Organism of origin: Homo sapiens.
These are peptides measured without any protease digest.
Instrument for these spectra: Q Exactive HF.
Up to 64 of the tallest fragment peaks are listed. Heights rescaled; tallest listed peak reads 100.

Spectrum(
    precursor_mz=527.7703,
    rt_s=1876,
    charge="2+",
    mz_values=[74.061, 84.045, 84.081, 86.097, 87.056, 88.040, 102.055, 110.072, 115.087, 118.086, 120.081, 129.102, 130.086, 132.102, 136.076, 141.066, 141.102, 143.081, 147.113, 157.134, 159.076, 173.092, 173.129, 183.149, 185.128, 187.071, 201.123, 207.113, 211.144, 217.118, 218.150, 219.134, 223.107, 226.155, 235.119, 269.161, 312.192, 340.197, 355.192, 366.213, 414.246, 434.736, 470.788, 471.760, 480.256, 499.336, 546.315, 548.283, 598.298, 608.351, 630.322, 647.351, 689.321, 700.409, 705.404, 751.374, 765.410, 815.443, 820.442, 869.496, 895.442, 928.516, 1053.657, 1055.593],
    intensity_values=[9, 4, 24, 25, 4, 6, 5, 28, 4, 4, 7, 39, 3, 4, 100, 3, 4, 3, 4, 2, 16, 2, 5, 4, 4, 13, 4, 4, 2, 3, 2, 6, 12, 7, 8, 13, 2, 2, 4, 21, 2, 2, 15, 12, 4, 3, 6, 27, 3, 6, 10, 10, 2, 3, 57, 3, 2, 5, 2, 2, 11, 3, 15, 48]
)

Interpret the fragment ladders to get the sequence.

The precursor's neutral mass is 1053.526 Da, given m/z 527.7703 and charge 2+.

y fragments, read from the C-terminus, starting with one water and one proton (19.018):
y1 132.102: +113.084 = L/I
y2 269.161: +137.059 = H
y3 366.213: +97.052 = P
y4 480.256: +114.043 = N
y5 608.351: +128.095 = K
y6 705.404: +97.053 = P
Remainder from the last y ion to MH+: 349.13 = a gap that fits W + Y (order open)

b series, N-terminal end first, starting from the mass of a proton (1.007):
b? 187.071: +186.064 = a gap that fits W, or A + D, or E + G (order open)
b? 689.321: +502.250 = an unassigned stretch
From the end of the b ladder to the whole peptide (MH+, less water): 347.20 = an unassigned stretch

From b 187.071, y 705.404 and the neutral mass: 163.07 = Y

Result: <186.064>YPKNPHL, incomplete where a mass is shown. Leu and Ile weigh the same, so both are written L.

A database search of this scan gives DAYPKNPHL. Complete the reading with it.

DA weighs 186.064, for the gap of 186.064.
Whole peptide: calculated 1053.524 Da, measured 1053.526.

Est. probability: 99%
Fragment annotation: imm Y 136.076; y6+ 705.404; imm H 110.072; imm L/I 86.097; imm K-NH3 84.081; y3+ 366.213; a2+ 159.076; b2+ 187.071; y2+ 269.161; internal PH 235.119; internal PK 226.155; y5+ 608.351; a1+ 88.040; imm N 87.056; y4+ 480.256; y1+ 132.102; y7++ 434.736; internal PKN 340.197; b6+ 689.321